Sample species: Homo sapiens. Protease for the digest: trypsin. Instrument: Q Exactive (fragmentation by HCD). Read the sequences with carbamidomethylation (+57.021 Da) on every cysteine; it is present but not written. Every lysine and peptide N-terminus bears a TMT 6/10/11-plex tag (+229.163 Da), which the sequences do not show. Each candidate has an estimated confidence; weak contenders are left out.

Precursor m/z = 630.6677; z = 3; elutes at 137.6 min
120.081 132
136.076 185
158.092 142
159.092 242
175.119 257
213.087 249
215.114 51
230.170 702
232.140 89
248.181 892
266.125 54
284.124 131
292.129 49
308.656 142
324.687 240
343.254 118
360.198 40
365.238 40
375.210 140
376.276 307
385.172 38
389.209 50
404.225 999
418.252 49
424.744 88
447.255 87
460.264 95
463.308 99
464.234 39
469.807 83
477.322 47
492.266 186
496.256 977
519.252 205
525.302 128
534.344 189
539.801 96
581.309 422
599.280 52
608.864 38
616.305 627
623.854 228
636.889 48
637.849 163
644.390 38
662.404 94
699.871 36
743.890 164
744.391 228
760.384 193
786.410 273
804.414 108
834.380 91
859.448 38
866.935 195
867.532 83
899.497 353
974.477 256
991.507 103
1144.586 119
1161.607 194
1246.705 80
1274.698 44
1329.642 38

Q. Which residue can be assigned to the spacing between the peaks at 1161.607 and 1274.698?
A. The gap comes to 113.091. The residue that fits is leucine or isoleucine (L/I), residue mass 113.084.

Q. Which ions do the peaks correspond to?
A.
120.081 Imm-F
158.092 y1-17
175.119 y1
213.087 PD internal
215.114 y2-17
230.170 tag ion
232.140 y2
284.124 PDA internal
308.656 y6(2+)
324.687 b3(2+)
385.172 PDAT internal
389.209 b4(2+)
404.225 y4
492.266 b2
496.256 b6(2+)
519.252 y5
581.309 b8(2+)
599.280 y6-17
616.305 y6
637.849 b9(2+)
699.871 y13(2+)
743.890 b11(2+)
744.391 b11(2+) isotope
760.384 b4-17
786.410 y8
859.448 b5-17
899.497 y9
974.477 b6-17
991.507 b6
1144.586 b8-17
1161.607 b8
1246.705 a9
1274.698 b9

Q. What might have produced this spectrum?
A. FDREVDIGIPDATGR
Probability: 99%
Close rivals: none

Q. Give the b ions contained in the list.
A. b2, b3, b4, b6, b8, b9 and b11.

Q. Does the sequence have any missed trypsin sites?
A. 1 found, after R3.

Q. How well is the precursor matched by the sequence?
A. The theoretical m/z is 630.6688, which gives an error of -1.7 ppm.

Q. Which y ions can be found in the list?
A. y1, y2, y4, y5, y6, y8, y9 and y13.